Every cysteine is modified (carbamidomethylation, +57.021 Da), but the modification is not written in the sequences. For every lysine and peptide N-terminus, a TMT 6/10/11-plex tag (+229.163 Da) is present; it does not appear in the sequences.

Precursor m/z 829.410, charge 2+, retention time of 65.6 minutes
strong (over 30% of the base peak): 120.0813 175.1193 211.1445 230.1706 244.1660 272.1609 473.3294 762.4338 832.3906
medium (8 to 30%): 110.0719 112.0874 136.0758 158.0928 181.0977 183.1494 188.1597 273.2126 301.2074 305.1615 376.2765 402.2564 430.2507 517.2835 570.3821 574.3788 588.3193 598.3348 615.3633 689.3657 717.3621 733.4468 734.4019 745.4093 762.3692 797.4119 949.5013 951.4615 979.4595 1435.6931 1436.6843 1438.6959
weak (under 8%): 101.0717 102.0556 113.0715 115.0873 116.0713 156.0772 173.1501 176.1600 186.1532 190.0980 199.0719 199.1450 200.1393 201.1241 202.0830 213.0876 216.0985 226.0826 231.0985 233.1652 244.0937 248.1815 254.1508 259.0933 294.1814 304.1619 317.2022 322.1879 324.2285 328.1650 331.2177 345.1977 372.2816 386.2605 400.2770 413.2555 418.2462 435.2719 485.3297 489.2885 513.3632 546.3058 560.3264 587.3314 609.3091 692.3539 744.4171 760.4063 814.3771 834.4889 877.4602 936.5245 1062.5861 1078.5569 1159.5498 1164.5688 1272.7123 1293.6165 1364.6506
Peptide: AESAEDFPM(+15.99)LFR [0.99]
Elemental formula: C71[13C]4H113N16[15N]O23S
Calculated monoisotopic mass: 1656.8020 Da
Intensity explained: 51%
Taxon: Mus musculus
Order not fixed by the main ion series: P8-M9
Fragment assignments: [(175.1193, "y1 +R"), (322.1879, "y2 +F"), (435.2719, "y3 +L"), (301.2074, "b1 +A"), (430.2507, "b2 +E"), (517.2835, "b3 +S"), (588.3193, "b4 +A"), (717.3621, "b5 +E"), (832.3906, "b6 +D"), (979.4595, "b7 +F"), (158.0928, "y1-NH3"), (305.1615, "y2-NH3"), (418.2462, "y3-NH3"), (615.3633, "y5-CH4SO"), (762.4338, "y6-CH4SO"), (877.4602, "y7-CH4SO"), (1164.5688, "y10-CH4SO"), (1293.6165, "y11-CH4SO"), (814.3771, "b6-H2O"), (1159.5498, "b9-CH4SO"), (273.2126, "a1"), (402.2564, "a2"), (489.2885, "a3"), (560.3264, "a4"), (689.3657, "a5"), (951.4615, "a7"), (797.4119, "p-CH4SO(2+)"), (102.0556, "immonium E"), (112.0874, "immonium R-NH3"), (120.0813, "immonium F"), (230.1706, "tag ion")]

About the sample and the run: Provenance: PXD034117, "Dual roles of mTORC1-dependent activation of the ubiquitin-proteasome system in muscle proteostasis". Origin (species): Mus musculus. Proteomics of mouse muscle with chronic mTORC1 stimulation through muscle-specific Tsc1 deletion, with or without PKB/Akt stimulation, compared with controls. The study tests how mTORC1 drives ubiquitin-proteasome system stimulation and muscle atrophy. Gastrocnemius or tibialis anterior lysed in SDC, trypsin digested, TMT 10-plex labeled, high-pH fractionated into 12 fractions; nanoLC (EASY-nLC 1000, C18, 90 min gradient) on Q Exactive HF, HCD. Experimental condition: material: skeletal muscle. Proteins were digested with trypsin. Which instrument? Q Exactive HF.